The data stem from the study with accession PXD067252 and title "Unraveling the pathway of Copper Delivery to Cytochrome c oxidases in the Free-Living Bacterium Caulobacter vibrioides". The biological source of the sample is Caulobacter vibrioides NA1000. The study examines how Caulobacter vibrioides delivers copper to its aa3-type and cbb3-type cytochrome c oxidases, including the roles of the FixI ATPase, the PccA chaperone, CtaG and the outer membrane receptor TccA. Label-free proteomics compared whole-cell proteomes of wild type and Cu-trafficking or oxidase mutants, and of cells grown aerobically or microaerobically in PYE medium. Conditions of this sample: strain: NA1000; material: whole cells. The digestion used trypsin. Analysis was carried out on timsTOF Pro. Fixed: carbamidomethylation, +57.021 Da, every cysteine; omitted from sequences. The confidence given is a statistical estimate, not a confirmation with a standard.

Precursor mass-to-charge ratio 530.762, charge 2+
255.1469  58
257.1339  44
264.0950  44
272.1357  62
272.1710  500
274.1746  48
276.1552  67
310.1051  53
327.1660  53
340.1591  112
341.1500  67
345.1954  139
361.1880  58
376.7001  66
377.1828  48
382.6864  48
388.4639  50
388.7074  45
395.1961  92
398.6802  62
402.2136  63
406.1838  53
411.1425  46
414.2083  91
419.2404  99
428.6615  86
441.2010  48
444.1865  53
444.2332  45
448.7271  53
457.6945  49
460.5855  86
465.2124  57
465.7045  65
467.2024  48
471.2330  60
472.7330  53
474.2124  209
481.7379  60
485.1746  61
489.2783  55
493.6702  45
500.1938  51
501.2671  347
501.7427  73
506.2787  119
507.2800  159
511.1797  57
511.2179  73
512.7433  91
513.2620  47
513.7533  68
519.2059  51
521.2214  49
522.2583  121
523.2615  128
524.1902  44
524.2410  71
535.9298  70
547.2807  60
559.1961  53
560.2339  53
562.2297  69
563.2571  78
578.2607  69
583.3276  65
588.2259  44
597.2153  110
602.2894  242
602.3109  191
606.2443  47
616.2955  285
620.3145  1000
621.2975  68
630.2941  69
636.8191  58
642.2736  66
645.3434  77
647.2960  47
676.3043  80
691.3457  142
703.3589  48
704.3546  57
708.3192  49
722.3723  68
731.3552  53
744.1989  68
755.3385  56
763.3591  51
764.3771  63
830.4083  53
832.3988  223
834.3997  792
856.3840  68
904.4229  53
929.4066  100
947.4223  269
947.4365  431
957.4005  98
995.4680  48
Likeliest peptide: IDET(-h2o)NSFPR
Conf.: favoured, 70%
Could also be: IDETNS(-h2o)FPR (outside chance, 10%); IDE(-h2o)TNSFPR (outside chance, 5%); other (outside chance, 15%)
The doubt is over which residue is modified.
Protein match: Isovaleryl-CoA dehydrogenase, mitochondrial (CCNA_02254, A0A0H3C9D3)
Annotated peaks (top candidate): 272.1710 -> y2 | 419.2404 -> y3 | 506.2787 -> y4 | 620.3145 -> y5 | 703.3589 -> y6 | 832.3988 -> y7 | 947.4223 -> y8 | 474.2124 -> y8++ | 441.2010 -> b4 | 642.2736 -> b6 | 255.1469 -> y2-NH3 | 402.2136 -> y3-NH3 | 602.3109 -> y5-H2O | 929.4066 -> y8-H2O | 465.2124 -> y8-H2O++ | 465.7045 -> y8-NH3++